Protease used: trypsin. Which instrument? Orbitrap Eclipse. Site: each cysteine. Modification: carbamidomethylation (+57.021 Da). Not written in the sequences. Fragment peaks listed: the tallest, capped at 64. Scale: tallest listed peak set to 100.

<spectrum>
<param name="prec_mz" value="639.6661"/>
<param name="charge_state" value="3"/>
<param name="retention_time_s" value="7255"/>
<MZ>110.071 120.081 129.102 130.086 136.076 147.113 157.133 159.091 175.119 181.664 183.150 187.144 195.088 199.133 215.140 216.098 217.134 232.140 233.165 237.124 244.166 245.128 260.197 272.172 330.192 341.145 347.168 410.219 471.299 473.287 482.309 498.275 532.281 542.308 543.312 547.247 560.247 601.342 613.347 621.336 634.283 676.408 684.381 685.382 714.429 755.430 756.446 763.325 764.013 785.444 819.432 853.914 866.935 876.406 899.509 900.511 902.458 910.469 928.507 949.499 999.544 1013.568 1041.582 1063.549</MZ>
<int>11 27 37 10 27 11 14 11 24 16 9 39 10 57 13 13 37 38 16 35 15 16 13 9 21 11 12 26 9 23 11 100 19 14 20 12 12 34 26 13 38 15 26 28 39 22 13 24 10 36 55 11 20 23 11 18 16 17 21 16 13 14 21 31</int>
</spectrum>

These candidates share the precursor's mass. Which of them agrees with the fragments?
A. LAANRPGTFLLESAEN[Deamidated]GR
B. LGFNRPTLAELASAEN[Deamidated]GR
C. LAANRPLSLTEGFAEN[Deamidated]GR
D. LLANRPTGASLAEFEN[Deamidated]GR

Best fit: A
Ion matches (b and y): 11 for A, 8 for B, 6 for C and 4 for D.

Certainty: confident, 99%
What each peak is: 120.081 = F immonium, 157.133 = a2, 175.119 = y1, 232.140 = y2, 347.168 = y3, 547.247 = y5, 634.283 = y6, 763.325 = y7, 866.935 = y16^2, 876.406 = y8, 900.511 = a9, 902.458 = y17^2, 928.507 = b9, 1041.582 = b10